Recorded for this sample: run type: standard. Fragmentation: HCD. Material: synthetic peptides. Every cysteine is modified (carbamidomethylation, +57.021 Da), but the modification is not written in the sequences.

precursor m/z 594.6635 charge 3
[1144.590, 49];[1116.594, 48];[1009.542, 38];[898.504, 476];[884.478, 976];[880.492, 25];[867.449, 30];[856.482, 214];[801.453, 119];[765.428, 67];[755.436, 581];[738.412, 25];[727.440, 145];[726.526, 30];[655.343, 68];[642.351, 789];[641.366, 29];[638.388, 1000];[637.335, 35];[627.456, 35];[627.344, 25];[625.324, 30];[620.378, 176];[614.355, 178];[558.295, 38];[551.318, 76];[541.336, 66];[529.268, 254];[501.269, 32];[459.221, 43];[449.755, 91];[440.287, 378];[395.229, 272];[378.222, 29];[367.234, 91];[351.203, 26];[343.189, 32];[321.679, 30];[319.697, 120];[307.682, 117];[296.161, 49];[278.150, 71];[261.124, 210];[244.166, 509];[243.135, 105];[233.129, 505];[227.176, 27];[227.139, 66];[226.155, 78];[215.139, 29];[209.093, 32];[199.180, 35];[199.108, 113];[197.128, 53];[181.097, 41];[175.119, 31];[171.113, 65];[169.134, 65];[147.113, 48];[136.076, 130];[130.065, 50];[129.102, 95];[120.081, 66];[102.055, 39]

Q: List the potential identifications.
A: {"RWWILEPYPTPVPK": "secure, 99%"}

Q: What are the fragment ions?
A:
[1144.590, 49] b8;[1116.594, 48] a8;[1009.542, 38] y9-H2O;[898.504, 476] y8;[884.478, 976] b6;[880.492, 25] y8-H2O;[867.449, 30] b6-NH3;[856.482, 214] a6;[801.453, 119] y7;[765.428, 67] ?;[755.436, 581] b5;[738.412, 25] b5-NH3;[727.440, 145] a5;[726.526, 30] ?;[655.343, 68] internal PYPTPV;[642.351, 789] b4;[641.366, 29] ?;[638.388, 1000] y6;[637.335, 35] ?;[627.456, 35] ?;[627.344, 25] ?;[625.324, 30] b4-NH3;[620.378, 176] y6-H2O;[614.355, 178] a4;[558.295, 38] ?;[551.318, 76] ?;[541.336, 66] y5;[529.268, 254] b3;[501.269, 32] a3;[459.221, 43] internal PYPT;[449.755, 91] y8²⁺;[440.287, 378] y4;[395.229, 272] internal PTPV;[378.222, 29] b5²⁺;[367.234, 91] ?;[351.203, 26] ?;[343.189, 32] b2;[321.679, 30] b4²⁺;[319.697, 120] y6²⁺;[307.682, 117] ?;[296.161, 49] internal PTP;[278.150, 71] internal PTP-H2O;[261.124, 210] internal PY;[244.166, 509] y2;[243.135, 105] internal LE;[233.129, 505] internal PY-CO;[227.176, 27] internal IL;[227.139, 66] y2-NH3;[226.155, 78] y2-H2O;[215.139, 29] internal LE-CO;[209.093, 32] ?;[199.180, 35] internal IL-CO;[199.108, 113] internal PT;[197.128, 53] internal PV;[181.097, 41] internal PT-H2O;[175.119, 31] ?;[171.113, 65] internal PT-CO;[169.134, 65] internal PV-CO;[147.113, 48] y1;[136.076, 130] Y immonium;[130.065, 50] ?;[129.102, 95] y1-H2O;[120.081, 66] ?;[102.055, 39] E immonium

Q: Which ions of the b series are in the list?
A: b2, b3, b4, b5, b6 and b8.

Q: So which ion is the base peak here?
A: At m/z 638.388 the ion is y6, which denotes the last 6 residues (PTPVPK), charge 1+.

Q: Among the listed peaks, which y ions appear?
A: y1, y2, y4, y5, y6, y7 and y8.